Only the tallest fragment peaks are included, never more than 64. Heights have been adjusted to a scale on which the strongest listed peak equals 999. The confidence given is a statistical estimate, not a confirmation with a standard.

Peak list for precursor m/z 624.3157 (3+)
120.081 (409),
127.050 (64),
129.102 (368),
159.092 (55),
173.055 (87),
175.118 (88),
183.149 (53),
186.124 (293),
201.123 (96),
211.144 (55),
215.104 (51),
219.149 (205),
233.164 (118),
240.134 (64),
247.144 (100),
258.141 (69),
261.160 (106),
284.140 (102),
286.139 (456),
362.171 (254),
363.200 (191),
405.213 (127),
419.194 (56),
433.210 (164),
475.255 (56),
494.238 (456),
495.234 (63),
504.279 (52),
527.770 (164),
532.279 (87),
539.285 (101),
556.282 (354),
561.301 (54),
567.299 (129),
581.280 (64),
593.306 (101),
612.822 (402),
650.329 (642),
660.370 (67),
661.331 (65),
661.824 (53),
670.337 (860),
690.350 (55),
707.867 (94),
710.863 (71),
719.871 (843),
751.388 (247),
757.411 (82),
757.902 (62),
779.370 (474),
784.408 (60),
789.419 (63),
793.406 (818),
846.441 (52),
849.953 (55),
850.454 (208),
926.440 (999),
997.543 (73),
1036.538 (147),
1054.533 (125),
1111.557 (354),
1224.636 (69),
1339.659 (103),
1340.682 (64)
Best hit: GDIFVDLGKFEGVMTSR - near certain
Intensity explained: 80%
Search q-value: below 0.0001
Organism: Akkermansia muciniphila
Peaks accounted for: {"imm. F": 120.08, "b2": 173.06, "y1": 175.12, "internal GK": 186.12, "internal VD": 215.10, "internal FV-CO": 219.15, "internal IF-CO": 233.16, "internal FV": 247.14, "a3": 258.14, "internal IF": 261.16, "b3": 286.14, "internal FVD": 362.17, "y3": 363.20, "a4": 405.21, "internal VMTS": 419.19, "b4": 433.21, "internal DIFV": 475.26, "y4": 494.24, "a5": 504.28, "y9^2": 527.77, "b5": 532.28, "y10^2": 556.28, "y5": 593.31, "y11^2": 612.82, "y6": 650.33, "y12-H2O^2": 661.33, "y12-NH3^2": 661.82, "y12^2": 670.34, "y13-H2O^2": 710.86, "y13^2": 719.87, "y7": 779.37, "y14-H2O^2": 784.41, "y14^2": 793.41, "y15^2": 849.95, "y8": 926.44, "y9": 1054.53, "y10": 1111.56, "y11": 1224.64, "y12": 1339.66}
Probable second peptide in the scan: LPWVGIGWYR (2+), giving b2 211.14, y4 581.28, y6 751.39, y7 850.45, y8 1036.54

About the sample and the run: Taxonomy: Akkermansia muciniphila ATCC BAA-835. enzyme=trypsin. Recorded with HCD fragmentation (instrument: Orbitrap Exploris 480).